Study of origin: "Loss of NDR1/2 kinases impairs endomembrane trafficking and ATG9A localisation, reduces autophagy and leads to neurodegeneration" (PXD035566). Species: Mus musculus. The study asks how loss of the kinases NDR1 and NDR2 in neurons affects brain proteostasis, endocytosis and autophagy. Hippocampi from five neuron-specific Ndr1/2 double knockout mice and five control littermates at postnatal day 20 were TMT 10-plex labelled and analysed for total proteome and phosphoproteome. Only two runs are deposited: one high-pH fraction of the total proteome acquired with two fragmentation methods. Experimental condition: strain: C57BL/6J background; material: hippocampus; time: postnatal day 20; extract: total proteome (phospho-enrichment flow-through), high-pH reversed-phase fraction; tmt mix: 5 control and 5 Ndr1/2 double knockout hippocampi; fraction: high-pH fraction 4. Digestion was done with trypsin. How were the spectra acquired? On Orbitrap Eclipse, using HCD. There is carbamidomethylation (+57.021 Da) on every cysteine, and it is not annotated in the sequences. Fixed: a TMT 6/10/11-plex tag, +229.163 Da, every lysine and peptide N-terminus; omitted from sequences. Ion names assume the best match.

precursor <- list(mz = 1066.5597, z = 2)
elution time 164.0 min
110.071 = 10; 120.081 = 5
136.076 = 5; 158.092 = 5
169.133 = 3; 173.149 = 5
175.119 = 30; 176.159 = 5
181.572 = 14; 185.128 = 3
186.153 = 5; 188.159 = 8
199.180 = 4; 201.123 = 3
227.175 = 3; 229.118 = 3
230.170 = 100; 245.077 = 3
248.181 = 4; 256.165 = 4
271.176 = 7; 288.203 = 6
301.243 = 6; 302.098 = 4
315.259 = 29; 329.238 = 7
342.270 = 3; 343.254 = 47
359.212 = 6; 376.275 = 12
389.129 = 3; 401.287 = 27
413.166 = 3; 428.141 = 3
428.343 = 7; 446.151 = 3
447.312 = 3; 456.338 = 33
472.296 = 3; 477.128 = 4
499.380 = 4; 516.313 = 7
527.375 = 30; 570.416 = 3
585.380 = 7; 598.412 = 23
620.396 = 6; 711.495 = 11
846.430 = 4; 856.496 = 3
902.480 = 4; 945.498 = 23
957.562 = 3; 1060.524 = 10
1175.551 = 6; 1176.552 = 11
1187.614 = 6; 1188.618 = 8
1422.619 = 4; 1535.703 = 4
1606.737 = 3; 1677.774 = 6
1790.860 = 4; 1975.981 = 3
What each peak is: 175.119 (y1 +R) | 288.203 (y2 +L) | 401.287 (y3 +L) | 516.313 (y4 +D) | 846.430 (y8) | 945.498 (y9 +V) | 1060.524 (y10 +D) | 1175.551 (y11 +D) | 343.254 (b1 +L) | 456.338 (b2 +L) | 527.375 (b3 +A) | 598.412 (b4 +A) | 711.495 (b5 +L) | 957.562 (b7 +MD) | 1187.614 (b9 +DD) | 158.092 (y1-NH3) | 271.176 (y2-NH3) | 315.259 (a1) | 428.343 (a2) | 499.380 (a3) | 570.416 (a4) | 185.128 (int. LA) | 199.180 (int. LL-CO) | 201.123 (int. DL-CO) | 227.175 (int. LL) | 229.118 (int. DL) | 245.077 (int. ED) | 256.165 (int. LAA) | 302.098 (int. GED) | 389.129 (int. SGED) | 477.128 (int. MDDD) | 230.170 (intact tag) | 1188.618 (b9 M+1)
Interpretation: LLAALMDDDVGSGEDLLR (prob. 99%)
PTMs: only the fixed ones | Calculated mass: 2131.1034 Da | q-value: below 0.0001 | Protein match: Talin-2 (Tln2, Q71LX4) | Residues the ladder does not order: M6-D7, G11-E14